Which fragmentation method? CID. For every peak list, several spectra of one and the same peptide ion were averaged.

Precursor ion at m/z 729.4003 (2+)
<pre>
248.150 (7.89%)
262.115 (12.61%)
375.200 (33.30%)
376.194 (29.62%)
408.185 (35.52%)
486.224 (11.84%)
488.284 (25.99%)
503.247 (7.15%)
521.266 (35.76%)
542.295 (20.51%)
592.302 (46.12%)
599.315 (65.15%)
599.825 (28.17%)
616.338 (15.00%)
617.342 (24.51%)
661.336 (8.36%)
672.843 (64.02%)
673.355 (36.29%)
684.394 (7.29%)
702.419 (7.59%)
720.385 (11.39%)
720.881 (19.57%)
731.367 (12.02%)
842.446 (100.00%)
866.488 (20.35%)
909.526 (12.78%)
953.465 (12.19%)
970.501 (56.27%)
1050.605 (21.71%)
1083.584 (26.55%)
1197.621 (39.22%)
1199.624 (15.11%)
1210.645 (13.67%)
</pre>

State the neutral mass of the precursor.
With 1.00728 as the proton mass, (m/z − 1.00728) × 2 = 1456.786 Da.

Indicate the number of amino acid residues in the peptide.
The peptide is 12 residues long.

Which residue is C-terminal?
Lysine, K.

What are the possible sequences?
LFNLQLHALC[Carbamidomethyl]TK (confident, 99%)

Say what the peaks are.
[(262.115, "internal FN"), (375.200, "b3"), (408.185, "y3"), (488.284, "b4"), (503.247, "y4-18"), (521.266, "y4"), (542.295, "y9^2"), (592.302, "y5"), (599.315, "y10^2"), (599.825, "y10^2 isotope"), (616.338, "b5"), (672.843, "y11^2"), (673.355, "y11^2 isotope"), (720.385, "p-18^2"), (720.881, "p-17^2"), (842.446, "y7"), (866.488, "b7"), (953.465, "y8-17"), (970.501, "y8"), (1050.605, "b9"), (1083.584, "y9"), (1197.621, "y10"), (1210.645, "b10")]

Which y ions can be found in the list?
y3, y4, y5, y7, y8, y9, y10 and y11.